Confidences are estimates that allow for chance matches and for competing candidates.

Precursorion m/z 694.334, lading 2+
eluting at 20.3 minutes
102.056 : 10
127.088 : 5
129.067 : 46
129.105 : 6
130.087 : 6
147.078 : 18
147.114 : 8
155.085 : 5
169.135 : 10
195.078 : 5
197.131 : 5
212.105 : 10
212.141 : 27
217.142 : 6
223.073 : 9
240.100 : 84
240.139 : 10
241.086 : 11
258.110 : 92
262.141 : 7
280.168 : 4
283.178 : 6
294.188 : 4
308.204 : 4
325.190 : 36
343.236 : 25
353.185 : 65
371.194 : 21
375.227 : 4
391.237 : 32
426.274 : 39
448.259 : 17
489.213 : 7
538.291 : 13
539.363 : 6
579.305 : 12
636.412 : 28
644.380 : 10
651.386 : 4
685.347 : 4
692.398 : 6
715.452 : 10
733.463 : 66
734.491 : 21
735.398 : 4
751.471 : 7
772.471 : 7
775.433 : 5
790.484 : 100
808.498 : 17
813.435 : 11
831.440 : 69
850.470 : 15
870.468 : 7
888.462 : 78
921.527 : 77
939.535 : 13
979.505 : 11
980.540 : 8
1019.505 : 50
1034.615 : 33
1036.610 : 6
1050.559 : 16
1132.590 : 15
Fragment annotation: 147.114 y1 +K, 262.141 y2 +D, 375.227 y3 +L, 538.291 y4 +Y, 850.470 y7 +AQI, 1050.559 y9 +AE, 129.105 y1-18, 130.087 y1-17, 102.056 Imm-E
Best match: GS(+79.97)LAEAQIYLDK [very likely, 90%]
Calculated mass: 1386.6432 Da
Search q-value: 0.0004
Protein: Antiviral innate immune response effector IFIT1 (Ifit1, Q64282)
Protein positions: 106-117
Observed mass: 1386.653 Da
Order not shown by the fragments: G1-L3, A4-E5, A6-I8

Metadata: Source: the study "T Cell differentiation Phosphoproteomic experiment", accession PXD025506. Sample source (organism): Mus musculus. Recorded for this sample: strain: D10.G4.1 T cell line; material: CD4+ T cells; time: 10 min; medium: RPMI 1640 with 10% fetal bovine serum and IL-2; extract: Fe-NTA phosphopeptide enrichment of tryptic digest. Enzyme: trypsin. Which instrument? Q Exactive HF.